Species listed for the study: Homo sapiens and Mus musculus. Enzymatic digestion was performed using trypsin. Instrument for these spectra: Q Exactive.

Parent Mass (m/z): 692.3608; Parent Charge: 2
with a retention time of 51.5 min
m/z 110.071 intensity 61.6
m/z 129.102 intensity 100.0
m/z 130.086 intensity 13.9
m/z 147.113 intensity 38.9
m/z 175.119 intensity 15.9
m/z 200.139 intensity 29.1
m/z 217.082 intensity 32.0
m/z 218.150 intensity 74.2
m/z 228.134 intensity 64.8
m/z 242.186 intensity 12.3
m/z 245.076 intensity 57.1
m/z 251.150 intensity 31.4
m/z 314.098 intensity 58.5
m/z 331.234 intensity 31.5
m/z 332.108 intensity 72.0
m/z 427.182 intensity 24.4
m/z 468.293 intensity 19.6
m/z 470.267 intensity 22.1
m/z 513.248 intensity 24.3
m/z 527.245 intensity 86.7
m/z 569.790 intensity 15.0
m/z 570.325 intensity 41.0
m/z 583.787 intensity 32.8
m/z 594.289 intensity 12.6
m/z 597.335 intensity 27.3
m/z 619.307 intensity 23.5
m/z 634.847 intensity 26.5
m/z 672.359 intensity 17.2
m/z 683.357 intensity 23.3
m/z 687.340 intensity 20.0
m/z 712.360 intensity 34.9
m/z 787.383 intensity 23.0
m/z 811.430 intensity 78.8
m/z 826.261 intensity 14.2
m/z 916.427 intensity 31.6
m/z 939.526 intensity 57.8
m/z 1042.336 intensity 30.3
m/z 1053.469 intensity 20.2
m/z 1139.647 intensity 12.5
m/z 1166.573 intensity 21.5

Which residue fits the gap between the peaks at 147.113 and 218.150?
Observed difference: 71.037. Matching residue: alanine (A). Residue mass: 71.037.

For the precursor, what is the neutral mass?
1382.707 Da, calculated as (m/z − 1.00728) × 2.

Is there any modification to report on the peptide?
Modifications to report: none.

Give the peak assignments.
m/z 147.113: y1+ +K
m/z 218.150: y2+ +A
m/z 331.234: y3+ +L
m/z 468.293: y4+ +H
m/z 597.335: y5+ +E
m/z 712.360: y6+ +D
m/z 811.430: y7+ +V
m/z 939.526: y8+ +K
m/z 470.267: y8++
m/z 1139.647: y10+ +SL
m/z 570.325: y10++
m/z 634.847: y11++ +E
m/z 245.076: b2+ +DE
m/z 332.108: b3+ +S
m/z 672.359: b6+ +LKV
m/z 787.383: b7+ +D
m/z 916.427: b8+ +E
m/z 527.245: b9++ +H
m/z 1166.573: b10+ +L
m/z 583.787: b10++
m/z 619.307: b11++ +A
m/z 129.102: y1-H2O+
m/z 130.086: y1-NH3+
m/z 200.139: y2-H2O+
m/z 314.098: b3-H2O+
m/z 427.182: b4-H2O+
m/z 217.082: a2+
m/z 683.357: p-H2O++
m/z 242.186: internal-LK
m/z 251.150: internal-HL
m/z 110.071: Imm-H

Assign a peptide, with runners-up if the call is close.
DESLKVDEHLAK, 0.99

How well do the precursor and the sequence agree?
Using the theoretical m/z of 692.3594, one obtains an error of +2.1 ppm.

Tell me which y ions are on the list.
y1, y2, y3, y4, y5, y6, y7, y8, y10 and y11.